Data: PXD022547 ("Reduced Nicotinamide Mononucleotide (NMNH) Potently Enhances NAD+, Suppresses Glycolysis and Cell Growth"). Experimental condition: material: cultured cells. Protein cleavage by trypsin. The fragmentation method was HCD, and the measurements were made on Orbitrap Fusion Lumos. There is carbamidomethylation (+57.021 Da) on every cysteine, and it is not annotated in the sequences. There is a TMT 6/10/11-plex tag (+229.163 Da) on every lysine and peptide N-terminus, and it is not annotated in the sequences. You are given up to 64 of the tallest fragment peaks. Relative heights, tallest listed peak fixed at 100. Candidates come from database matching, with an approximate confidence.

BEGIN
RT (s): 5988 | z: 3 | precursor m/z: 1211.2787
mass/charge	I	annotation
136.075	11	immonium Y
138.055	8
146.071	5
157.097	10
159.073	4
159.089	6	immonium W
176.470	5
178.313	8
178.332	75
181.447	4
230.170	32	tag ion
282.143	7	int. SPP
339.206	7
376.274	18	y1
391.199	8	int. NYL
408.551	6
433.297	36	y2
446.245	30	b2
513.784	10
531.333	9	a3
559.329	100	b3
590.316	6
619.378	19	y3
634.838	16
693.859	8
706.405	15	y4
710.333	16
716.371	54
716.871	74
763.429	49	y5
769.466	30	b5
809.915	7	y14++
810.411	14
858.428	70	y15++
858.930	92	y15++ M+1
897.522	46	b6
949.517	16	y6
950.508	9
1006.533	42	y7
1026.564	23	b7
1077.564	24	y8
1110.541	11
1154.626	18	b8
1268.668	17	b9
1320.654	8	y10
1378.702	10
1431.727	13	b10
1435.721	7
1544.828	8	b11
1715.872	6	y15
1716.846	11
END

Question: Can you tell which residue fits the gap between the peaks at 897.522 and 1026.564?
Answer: The match is glutamate (E): gap 129.042, residue mass 129.043.

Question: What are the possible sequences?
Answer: SEIPLQEQNYLAVDSPPSGGGWAGWGSWGK
ID confidence: confident
Lower-ranked matches: n/a

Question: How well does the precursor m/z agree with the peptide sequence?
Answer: The mass error is -0.2 ppm, as the calculated m/z is 1211.2789.